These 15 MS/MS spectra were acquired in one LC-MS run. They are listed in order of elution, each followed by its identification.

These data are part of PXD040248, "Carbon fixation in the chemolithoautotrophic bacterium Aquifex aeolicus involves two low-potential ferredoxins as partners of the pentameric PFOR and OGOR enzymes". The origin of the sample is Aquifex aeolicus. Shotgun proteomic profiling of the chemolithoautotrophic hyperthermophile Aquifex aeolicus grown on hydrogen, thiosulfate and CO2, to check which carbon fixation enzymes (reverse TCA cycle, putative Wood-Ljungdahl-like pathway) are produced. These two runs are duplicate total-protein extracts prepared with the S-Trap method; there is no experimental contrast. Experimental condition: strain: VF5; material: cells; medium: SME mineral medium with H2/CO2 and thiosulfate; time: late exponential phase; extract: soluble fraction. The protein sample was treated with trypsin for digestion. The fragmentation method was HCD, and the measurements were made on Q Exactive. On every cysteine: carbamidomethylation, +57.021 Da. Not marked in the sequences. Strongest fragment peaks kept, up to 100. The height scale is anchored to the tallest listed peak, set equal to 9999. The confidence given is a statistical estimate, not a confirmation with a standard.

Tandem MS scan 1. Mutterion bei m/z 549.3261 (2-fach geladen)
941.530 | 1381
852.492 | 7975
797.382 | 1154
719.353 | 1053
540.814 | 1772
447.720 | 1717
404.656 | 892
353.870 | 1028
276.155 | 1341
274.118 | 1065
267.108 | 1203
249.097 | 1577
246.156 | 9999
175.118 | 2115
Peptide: RPLLVGTDAR
Est. probability: 90%
Calculated mass: 1096.6353 Da
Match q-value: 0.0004
From protein: Uncharacterized protein aq_054 (aq_054, O66466)
Location: 120-129
Organism: Aquifex aeolicus
Fragment matches:
y1	175.118
y2	246.156
prec-NH3++	540.814
b8	852.492
y9	941.530

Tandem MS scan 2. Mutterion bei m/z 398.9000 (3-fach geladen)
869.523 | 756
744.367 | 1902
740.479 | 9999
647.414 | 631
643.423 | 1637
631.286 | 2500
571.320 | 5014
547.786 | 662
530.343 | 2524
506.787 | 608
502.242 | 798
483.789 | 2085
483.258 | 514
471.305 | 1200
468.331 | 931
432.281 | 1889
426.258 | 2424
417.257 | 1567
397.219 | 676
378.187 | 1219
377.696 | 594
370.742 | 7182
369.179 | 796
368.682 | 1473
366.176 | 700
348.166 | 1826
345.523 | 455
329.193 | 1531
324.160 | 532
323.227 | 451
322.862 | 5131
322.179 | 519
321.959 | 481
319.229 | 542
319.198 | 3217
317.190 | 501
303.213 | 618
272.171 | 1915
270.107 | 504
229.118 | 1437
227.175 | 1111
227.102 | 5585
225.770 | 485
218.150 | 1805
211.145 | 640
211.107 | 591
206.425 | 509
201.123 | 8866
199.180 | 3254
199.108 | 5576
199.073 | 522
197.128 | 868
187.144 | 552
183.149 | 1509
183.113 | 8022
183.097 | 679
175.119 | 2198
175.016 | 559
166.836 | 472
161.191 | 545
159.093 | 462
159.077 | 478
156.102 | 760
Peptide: EVPEPLLNKR
Est. probability: 99%
Calculated mass: 1193.6768 Da
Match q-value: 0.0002
From protein: ATP-dependent Clp protease ATP-binding subunit (ENJ61_02250, A0A7C5L4E3)
Location: 222-231
Organism: Aquifex aeolicus
Fragment matches:
y1	175.119
a2	201.123
b2-H2O	211.107
b2	229.118
y2	303.213
y8+++	322.862
y6++	370.742
y3	417.257
y7-H2O++	426.258
y8++	483.789
y4	530.343
y5	643.423
y6	740.479
y7	869.523

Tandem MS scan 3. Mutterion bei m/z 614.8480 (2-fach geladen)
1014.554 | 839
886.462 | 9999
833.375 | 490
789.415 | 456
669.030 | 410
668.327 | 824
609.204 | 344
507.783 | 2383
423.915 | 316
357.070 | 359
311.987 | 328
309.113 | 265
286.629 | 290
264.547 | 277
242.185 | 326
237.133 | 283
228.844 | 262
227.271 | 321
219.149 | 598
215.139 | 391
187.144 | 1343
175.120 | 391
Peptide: TLKPSEELVGR
Est. probability: 90%
Calculated mass: 1227.6823 Da
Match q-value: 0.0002
From protein: Alkyl hydroperoxide reductase C (ahpC1, O66779)
Location: 194-204
Organism: Aquifex aeolicus
Fragment matches:
y1	175.120
a2	187.144
b2	215.139
internal LK	242.185
y9++	507.783
y7	789.415
y8	886.462
y9	1014.554

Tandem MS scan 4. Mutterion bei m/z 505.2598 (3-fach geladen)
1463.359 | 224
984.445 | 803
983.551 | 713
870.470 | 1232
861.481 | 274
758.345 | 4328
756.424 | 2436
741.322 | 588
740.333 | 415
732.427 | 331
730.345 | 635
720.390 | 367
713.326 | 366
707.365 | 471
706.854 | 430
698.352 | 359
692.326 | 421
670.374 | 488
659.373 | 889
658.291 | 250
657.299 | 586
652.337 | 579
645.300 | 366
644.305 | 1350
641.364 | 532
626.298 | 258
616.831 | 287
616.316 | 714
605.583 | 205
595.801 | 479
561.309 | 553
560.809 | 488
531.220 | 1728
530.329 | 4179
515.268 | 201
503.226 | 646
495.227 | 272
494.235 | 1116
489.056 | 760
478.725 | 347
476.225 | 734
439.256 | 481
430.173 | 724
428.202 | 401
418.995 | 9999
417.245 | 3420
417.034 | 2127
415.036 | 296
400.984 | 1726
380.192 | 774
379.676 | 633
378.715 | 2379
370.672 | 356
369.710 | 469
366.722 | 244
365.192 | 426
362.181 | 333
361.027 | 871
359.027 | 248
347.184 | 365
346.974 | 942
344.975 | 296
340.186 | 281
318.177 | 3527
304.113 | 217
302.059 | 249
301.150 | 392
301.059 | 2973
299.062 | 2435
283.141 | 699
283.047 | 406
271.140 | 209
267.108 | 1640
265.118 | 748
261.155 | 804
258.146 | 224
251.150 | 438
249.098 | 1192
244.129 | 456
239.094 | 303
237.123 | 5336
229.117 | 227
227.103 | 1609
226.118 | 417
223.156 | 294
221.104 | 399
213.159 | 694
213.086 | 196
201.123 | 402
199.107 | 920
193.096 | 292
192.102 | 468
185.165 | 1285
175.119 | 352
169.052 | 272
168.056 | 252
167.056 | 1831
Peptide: TYEHINPELVGNK
Est. probability: 99%
Calculated mass: 1512.7573 Da
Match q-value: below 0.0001
From protein: (R)-citramalate synthase (cimA, O66682)
Location: 314-326
Organism: Aquifex aeolicus
Fragment matches:
internal LV-CO	185.165
internal PE-CO	199.107
internal LV	213.159
internal HI-CO	223.156
internal PE	227.103
a2	237.123
y2-NH3	244.129
internal EH-H2O	249.098
internal HI	251.150
y2	261.155
b2	265.118
internal EH	267.108
internal VGN	271.140
y3-NH3	301.150
y3	318.177
internal PEL	340.186
internal EHI-H2O	362.181
internal HIN	365.192
y7-H2O++	369.710
b6-H2O++	370.672
y7++	378.715
b6++	379.676
internal EHI	380.192
y4	417.245
b7++	428.202
internal YEH	430.173
internal PELV	439.256
internal EHIN	494.235
a4	503.226
y5	530.329
b4	531.220
y10++	560.809
y10++ isotope	561.309
b5-H2O	626.298
y6-H2O	641.364
b5	644.305
y6	659.373
y12-NH3++	698.352
b6-H2O	740.333
b6-NH3	741.322
y7	756.424
b6	758.345
y8	870.470
y9	983.551
b8	984.445

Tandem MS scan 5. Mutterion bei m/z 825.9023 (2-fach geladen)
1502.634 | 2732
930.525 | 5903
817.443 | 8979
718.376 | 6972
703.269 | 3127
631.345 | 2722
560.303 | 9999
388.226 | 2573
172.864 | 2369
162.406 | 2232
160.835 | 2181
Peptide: EYEGGNALVSAPTSAGK
Est. probability: 90%
Calculated mass: 1649.7897 Da
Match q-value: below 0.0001
From protein: DEAD/DEAH box helicase (aq_1328, O67347)
Location: 60-76
Organism: Aquifex aeolicus
Fragment matches:
y6	560.303
y7	631.345
b7-H2O	703.269
y8	718.376
y9	817.443
y10	930.525

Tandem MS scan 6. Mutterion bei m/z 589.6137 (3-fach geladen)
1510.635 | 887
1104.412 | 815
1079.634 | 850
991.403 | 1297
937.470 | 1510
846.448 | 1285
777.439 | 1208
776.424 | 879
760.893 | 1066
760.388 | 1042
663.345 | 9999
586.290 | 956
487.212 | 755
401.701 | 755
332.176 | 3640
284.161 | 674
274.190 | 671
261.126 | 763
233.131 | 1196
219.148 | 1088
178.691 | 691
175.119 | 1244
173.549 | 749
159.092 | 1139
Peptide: NKDEVM(ox)EELPEYVR
Est. probability: 90%
Calculated mass: 1765.8193 Da
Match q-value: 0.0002
From protein: Lon protease (lon, O66605)
Location: 753-766
Organism: Aquifex aeolicus
Fragment matches:
y1	175.119
y2	274.190
y5++	332.176
b4	487.212
b5	586.290
y5	663.345
y6	776.424
b8	991.403

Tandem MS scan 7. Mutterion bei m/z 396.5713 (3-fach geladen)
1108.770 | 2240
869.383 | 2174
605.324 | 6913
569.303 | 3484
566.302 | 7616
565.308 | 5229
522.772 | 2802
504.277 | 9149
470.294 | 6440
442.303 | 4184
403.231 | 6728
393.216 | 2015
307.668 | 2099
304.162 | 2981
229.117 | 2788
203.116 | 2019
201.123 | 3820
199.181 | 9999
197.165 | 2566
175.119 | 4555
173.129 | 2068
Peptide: KIDLLTTVER
Est. probability: 99%
Calculated mass: 1186.6921 Da
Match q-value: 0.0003
From protein: Propionate--CoA ligase (acs, O67872)
Location: 198-207
Organism: Aquifex aeolicus
Fragment matches:
internal TV-CO	173.129
y1	175.119
internal TV	201.123
internal ID	229.117
y2	304.162
y3	403.231
a4	442.303
b4	470.294
y4	504.277
y5	605.324

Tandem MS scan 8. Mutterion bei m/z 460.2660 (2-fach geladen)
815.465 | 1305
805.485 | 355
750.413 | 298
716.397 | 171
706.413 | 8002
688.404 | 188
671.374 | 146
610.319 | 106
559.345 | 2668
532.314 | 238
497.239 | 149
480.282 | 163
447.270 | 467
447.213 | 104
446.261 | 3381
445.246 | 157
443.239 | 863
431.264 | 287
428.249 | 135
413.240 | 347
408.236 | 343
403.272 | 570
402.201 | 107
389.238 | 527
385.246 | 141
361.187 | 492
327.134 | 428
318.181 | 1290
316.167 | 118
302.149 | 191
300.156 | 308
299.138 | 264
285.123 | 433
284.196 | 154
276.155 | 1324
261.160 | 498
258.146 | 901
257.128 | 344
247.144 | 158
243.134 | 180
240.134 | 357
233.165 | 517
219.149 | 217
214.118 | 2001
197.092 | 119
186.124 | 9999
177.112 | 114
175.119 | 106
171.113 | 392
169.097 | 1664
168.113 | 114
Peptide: NVFLGLEK
Est. probability: 99%
Calculated mass: 918.5175 Da
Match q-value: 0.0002
From protein: Alanine--tRNA ligase (alaS, O67323)
Location: 49-56
Organism: Aquifex aeolicus
Fragment matches:
internal LG	171.113
a2	186.124
b2-NH3	197.092
b2	214.118
internal VF-CO	219.149
internal FL-CO	233.165
internal LE	243.134
internal VF	247.144
y2-H2O	258.146
internal FL	261.160
y2	276.155
internal LGL	284.196
internal GLE	300.156
internal FLG	318.181
b3	361.187
y3	389.238
internal LGLE	413.240
y4-H2O	428.249
internal FLGL	431.264
y4	446.261
y5	559.345
y6-H2O	688.404
y6	706.413
y7	805.485

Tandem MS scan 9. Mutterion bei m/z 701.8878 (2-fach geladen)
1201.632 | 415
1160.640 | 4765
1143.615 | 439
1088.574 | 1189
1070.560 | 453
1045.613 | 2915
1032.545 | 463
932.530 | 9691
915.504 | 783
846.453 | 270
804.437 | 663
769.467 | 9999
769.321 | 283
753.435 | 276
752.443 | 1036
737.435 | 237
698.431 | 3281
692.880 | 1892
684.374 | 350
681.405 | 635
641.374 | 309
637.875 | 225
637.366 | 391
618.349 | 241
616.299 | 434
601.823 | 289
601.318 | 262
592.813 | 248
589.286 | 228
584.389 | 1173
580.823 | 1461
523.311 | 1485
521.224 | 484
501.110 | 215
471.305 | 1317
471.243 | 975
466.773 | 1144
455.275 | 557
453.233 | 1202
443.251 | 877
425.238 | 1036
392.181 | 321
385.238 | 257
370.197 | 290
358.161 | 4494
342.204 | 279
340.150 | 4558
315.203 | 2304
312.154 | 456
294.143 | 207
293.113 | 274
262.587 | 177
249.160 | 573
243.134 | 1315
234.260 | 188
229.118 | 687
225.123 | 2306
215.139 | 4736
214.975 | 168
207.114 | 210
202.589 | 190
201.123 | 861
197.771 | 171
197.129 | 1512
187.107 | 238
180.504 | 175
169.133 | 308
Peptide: ELDLYANLRPAK
Est. probability: 99%
Calculated mass: 1401.7616 Da
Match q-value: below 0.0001
From protein: 3-isopropylmalate dehydrogenase (leuB, O66607)
Location: 99-110
Organism: Aquifex aeolicus
Fragment matches:
y2-NH3	201.123
a2	215.139
b2-H2O	225.123
internal LD	229.118
b2	243.134
y3	315.203
b3-H2O	340.150
internal LDL	342.204
b3	358.161
y7++	385.238
internal DLY	392.181
a4	443.251
b4-H2O	453.233
internal ANLR	455.275
y8++	466.773
b4	471.243
y4	471.305
y9++	523.311
y10++	580.823
y5	584.389
b5-H2O	616.299
y11++	637.366
y6-NH3	681.405
prec-H2O++	692.880
y6	698.431
y7-NH3	752.443
y7	769.467
y8-NH3	915.504
y8	932.530
y9	1045.613
b9-H2O	1070.560
b9	1088.574
y10-NH3	1143.615
y10	1160.640

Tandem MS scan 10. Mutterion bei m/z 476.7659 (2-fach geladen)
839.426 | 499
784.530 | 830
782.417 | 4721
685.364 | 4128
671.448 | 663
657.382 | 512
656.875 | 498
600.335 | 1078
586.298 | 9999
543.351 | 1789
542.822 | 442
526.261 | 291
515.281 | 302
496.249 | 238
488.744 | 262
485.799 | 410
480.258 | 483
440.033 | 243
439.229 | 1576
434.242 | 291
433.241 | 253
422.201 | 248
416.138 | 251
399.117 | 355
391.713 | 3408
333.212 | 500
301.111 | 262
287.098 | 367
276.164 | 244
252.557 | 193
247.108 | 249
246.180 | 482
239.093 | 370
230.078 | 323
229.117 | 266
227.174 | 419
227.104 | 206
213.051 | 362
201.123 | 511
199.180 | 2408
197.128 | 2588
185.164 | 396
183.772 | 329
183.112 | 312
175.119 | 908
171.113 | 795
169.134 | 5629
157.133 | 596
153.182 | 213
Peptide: GLPVFYTR
Est. probability: 99%
Calculated mass: 951.5178 Da
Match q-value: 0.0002
From protein: nicotinamidase (pncA, O67117)
Location: 49-56
Organism: Aquifex aeolicus
Fragment matches:
internal PV-CO	169.134
b2	171.113
y1	175.119
internal PV	197.128
y2	276.164
y6++	391.713
y3-NH3	422.201
y3	439.229
y4	586.298
y5	685.364
y6	782.417
Likely co-fragmented peptide: LLDNGELKPLSVK [z=3] - b2 227.174, y2 246.180, y3 333.212, y5 543.351, y6 671.448, y7 784.530

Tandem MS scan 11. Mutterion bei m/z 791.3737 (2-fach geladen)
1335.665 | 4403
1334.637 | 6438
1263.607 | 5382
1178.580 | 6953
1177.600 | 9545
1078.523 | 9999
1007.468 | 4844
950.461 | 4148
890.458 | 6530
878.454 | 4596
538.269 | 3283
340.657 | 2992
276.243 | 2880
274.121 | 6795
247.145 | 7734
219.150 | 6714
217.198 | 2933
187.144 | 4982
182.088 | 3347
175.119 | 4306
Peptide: ICMVAEGSADIYPR
Est. probability: 90%
Calculated mass: 1580.7327 Da
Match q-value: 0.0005
From protein: 3'(2'),5'-bisphosphate nucleotidase CysQ (cysQ, O66669)
Location: 188-201
Organism: Aquifex aeolicus
Fragment matches:
y1	175.119
b2	274.121
y8	878.454
y9	1007.468
y10	1078.523
y11	1177.600

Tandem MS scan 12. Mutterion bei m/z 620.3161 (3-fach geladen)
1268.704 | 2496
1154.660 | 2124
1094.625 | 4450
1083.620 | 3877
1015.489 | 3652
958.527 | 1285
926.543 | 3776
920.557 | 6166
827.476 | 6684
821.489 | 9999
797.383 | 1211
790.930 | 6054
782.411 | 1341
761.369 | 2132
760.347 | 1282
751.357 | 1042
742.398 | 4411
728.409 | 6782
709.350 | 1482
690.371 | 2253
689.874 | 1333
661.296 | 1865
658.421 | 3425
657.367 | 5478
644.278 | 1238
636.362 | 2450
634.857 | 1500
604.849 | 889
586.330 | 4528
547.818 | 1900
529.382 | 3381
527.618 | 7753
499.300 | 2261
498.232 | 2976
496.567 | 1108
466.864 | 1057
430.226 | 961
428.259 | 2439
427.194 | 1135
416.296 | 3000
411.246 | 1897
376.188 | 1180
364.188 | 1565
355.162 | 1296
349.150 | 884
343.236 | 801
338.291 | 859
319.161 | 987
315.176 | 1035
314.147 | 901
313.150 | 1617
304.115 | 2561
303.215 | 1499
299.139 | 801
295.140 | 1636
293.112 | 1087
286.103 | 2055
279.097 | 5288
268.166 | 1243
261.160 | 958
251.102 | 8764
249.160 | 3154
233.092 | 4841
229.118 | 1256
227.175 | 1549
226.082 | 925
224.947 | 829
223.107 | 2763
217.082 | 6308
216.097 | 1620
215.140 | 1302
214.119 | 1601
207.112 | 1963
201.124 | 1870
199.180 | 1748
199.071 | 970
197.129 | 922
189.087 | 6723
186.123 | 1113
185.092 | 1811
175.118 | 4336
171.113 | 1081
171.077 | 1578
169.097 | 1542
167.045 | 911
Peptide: YDPSQNAYVYEIIKR
Est. probability: 99%
Calculated mass: 1857.9261 Da
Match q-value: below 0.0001
From protein: Uroporphyrinogen decarboxylase (hemE, O66667)
Location: 109-123
Organism: Aquifex aeolicus
Fragment matches:
y1	175.118
a2	251.102
b2	279.097
internal PSQ-H2O	295.140
y2	303.215
internal PSQ	313.150
internal QNA	314.147
internal NAY	349.150
y6++	411.246
y3	416.296
internal PSQN	427.194
internal PSQNA	498.232
y13+++	527.618
y4	529.382
y10++	634.857
y5	658.421
internal PSQNAY	661.296
y11-H2O++	689.874
y11-NH3++	690.371
y12++	742.398
y13-NH3++	782.411
y13++	790.930
y6	821.489
y7	920.557
y8	1083.620
y9	1154.660
y10	1268.704

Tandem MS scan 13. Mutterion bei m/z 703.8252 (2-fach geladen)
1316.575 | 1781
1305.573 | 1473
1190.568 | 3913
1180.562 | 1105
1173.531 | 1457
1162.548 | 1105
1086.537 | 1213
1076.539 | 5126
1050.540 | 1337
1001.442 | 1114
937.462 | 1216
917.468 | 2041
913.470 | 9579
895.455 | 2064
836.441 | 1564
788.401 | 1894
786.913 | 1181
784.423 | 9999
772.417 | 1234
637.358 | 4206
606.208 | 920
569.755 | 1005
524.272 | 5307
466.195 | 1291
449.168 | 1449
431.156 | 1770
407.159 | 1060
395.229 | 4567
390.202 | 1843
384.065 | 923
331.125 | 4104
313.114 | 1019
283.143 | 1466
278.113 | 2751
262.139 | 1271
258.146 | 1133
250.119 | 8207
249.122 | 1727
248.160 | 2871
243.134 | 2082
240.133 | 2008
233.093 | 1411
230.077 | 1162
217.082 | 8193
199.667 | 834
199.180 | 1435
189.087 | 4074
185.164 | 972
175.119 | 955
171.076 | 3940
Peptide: TDNYEFLEFTK
Est. probability: 99%
Calculated mass: 1405.6402 Da
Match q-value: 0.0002
From protein: tRNA (guanine-N(7)-)-methyltransferase (trmB, O66479)
Location: 132-142
Organism: Aquifex aeolicus
Fragment matches:
a2	189.087
b2	217.082
internal DN	230.077
internal LE	243.134
y2	248.160
internal FT	249.122
internal NY-CO	250.119
internal NY	278.113
b3-H2O	313.114
b3	331.125
internal EFL	390.202
y3	395.229
internal NYE	407.159
y4	524.272
b5-NH3	606.208
y5	637.358
y6	784.423
y7-H2O	895.455
y7	913.470
y8	1076.539
y9	1190.568

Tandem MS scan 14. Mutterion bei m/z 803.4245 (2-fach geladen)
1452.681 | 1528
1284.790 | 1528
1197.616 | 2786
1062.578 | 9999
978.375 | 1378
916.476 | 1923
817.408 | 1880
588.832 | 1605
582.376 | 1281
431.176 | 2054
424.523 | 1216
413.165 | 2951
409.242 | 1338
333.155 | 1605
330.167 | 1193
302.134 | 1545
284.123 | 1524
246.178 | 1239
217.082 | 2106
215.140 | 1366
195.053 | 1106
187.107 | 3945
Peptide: DVSELPKEALDYVK
Est. probability: 90%
Calculated mass: 1604.8298 Da
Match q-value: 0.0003
From protein: Adenylosuccinate synthetase (purA, O67321)
Location: 383-396
Organism: Aquifex aeolicus
Fragment matches:
a2	187.107
internal SE	217.082
y2	246.178
b3-H2O	284.123
b3	302.134
internal SEL	330.167
y3	409.242
b4-H2O	413.165
b4	431.176
y9	1062.578

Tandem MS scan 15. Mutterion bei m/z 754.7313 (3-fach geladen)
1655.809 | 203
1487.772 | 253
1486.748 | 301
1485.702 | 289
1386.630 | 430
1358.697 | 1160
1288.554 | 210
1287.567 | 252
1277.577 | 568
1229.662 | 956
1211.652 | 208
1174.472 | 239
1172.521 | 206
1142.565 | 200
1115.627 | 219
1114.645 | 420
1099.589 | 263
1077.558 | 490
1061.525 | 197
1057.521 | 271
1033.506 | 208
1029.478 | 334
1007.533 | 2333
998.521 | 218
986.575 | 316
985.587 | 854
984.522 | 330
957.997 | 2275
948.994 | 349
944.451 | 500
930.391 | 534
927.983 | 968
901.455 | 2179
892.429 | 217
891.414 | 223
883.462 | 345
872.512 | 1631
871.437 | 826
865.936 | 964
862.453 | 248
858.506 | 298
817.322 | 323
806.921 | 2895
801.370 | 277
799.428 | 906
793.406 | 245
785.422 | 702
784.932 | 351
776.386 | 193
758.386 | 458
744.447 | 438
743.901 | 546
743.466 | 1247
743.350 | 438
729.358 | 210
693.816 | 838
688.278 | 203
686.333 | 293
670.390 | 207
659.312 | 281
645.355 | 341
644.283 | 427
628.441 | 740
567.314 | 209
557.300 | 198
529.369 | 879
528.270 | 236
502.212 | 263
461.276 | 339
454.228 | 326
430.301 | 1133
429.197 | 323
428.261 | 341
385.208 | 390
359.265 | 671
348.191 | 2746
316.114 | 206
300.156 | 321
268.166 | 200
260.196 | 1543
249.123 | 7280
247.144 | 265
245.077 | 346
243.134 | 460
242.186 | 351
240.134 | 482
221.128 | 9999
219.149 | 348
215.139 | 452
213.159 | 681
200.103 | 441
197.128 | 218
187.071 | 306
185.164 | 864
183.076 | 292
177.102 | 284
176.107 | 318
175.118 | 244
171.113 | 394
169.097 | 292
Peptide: TFVLADEKEDELEDVVAVLK
Est. probability: 99%
Calculated mass: 2261.1679 Da
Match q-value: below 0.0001
From protein: Myo-inositol-1-phosphate synthase GAPDH-like domain-containing protein (aq_1763, O67641)
Location: 109-128
Organism: Aquifex aeolicus
Fragment matches:
internal VA	171.113
internal VL-CO	185.164
internal AD	187.071
internal VL	213.159
internal EL-CO	215.139
internal FV-CO	219.149
a2	221.128
y2-H2O	242.186
internal EL	243.134
internal DE	245.077
internal FV	247.144
b2	249.123
y2	260.196
internal LAD	300.156
internal ADE	316.114
b3	348.191
y3	359.265
internal DVVA	385.208
internal LADE	429.197
y4	430.301
b4	461.276
internal DEKE	502.212
y5	529.369
y6	628.441
y7	743.466
y13++	743.901
b7	776.386
y15++	865.936
y8	872.512
y16++	901.455
y17-H2O++	948.994
y17++	957.997
y9	985.587
y18-H2O++	998.521
y18++	1007.533
y11-H2O	1211.652
y11	1229.662
b11	1277.577
y12	1358.697